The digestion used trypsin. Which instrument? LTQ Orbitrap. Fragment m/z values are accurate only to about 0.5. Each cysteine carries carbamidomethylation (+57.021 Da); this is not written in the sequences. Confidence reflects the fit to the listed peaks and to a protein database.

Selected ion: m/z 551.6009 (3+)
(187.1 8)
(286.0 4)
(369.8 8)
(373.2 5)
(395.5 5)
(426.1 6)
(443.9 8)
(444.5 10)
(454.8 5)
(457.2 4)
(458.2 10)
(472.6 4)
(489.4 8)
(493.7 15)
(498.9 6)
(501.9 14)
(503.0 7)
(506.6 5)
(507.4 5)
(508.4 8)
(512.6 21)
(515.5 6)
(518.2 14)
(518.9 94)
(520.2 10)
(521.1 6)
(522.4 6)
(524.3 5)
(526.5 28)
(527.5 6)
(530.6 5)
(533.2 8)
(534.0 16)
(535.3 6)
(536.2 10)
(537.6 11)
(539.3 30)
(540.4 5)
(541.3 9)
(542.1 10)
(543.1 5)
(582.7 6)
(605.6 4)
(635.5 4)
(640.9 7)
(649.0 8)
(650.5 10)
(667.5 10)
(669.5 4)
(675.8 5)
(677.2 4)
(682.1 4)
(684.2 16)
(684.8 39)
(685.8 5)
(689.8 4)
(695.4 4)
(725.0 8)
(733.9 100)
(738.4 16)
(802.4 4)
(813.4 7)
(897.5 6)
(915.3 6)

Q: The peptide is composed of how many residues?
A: The peptide is 16 residues long.

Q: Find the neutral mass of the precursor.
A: With 1.00728 as the proton mass, (m/z − 1.00728) × 3 = 1651.781 Da.

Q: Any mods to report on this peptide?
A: Yes. Modification entry: phosphorylation on S13.

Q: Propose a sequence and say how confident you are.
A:
1) SVVSGDLSGLAQS[Phospho]PQK | 0.99

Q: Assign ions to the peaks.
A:
  539.3 y4
  667.5 y5
  738.4 y6
  369.8 y6++
  454.8 y8++
  684.2 y13++
  733.9 y14++
  187.1 b2
  802.4 b9
  458.2 b10++
  493.7 b11++
  635.5 y13-H3PO4++
  725.0 y14-H2O++
  518.9 parent-H3PO4+++
  540.4 y4 isotope

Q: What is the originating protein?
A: Sporulation-specific protein (At1g22060, F4HZS8), residues 249 to 264; the same sequence is also encoded elsewhere (other genes: 3).

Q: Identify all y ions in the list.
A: y4, y5, y6, y8, y13 and y14.